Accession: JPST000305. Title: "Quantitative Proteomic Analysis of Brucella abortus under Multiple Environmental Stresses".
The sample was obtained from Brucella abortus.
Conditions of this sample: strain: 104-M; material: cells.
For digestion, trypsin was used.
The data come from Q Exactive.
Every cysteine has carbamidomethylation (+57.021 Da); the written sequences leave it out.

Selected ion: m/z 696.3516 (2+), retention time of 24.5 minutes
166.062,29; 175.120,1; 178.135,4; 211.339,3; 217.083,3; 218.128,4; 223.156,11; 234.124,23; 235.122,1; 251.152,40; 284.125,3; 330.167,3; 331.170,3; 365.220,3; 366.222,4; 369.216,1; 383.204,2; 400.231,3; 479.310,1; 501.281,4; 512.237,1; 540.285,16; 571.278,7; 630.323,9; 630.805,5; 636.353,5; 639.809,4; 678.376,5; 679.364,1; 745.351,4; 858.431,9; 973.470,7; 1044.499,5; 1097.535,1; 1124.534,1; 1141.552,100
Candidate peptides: {"IHPADIDETPQR": "firm"}
Modifications: none; Formula: C59H94N18O21; Calculated monoisotopic mass: 1390.6841 Da; Precursor mass error: +3.3 ppm; Bond coverage: 10 of 11; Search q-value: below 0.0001; Species: Brucella abortus; Observed mass: 1390.689 Da
Matched peaks:
m/z 175.12: y1
m/z 400.23: y3
m/z 501.28: y4
m/z 630.32: y5
m/z 745.35: y6
m/z 858.43: y7
m/z 973.47: y8
m/z 1044.50: y9
m/z 1141.55: y10
m/z 571.28: y10²⁺
m/z 639.81: y11²⁺
m/z 251.15: b2
m/z 383.20: y3-NH3
m/z 1124.53: y10-NH3
m/z 630.81: y11-H2O²⁺
m/z 223.16: a2
m/z 284.13: int(PAD)
m/z 512.24: int(PADID)